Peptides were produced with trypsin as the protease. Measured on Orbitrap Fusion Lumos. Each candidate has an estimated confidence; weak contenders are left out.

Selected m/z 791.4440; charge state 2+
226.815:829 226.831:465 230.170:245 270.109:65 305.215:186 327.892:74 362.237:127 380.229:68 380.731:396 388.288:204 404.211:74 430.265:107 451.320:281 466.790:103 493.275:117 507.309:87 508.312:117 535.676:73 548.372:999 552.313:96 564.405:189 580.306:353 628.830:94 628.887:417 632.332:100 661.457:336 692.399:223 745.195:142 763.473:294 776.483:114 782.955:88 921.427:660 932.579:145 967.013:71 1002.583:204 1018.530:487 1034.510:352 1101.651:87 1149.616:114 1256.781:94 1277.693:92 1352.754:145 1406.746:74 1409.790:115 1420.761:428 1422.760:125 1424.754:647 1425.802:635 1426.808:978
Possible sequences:
  (+304.21)-GM(+15.99)APEDLPK(+304.21) | 45%
  (+304.21)-GMSPEDLPK(+304.21) | 40%
More than one peptide fits the precursor and some of the fragments.
Observed mass: 1580.873 Da
Annotation for the first candidate: 305.215 = intact tag, 362.237 = b1+, 380.229 = y4-NH3++, 451.320 = y1+, 493.275 = y6-NH3++, 548.372 = y2+, 552.313 = a3+, 580.306 = b3+, 661.457 = y3+, 776.483 = y4+, 921.427 = b6+, 1002.583 = y6+, 1034.510 = b7+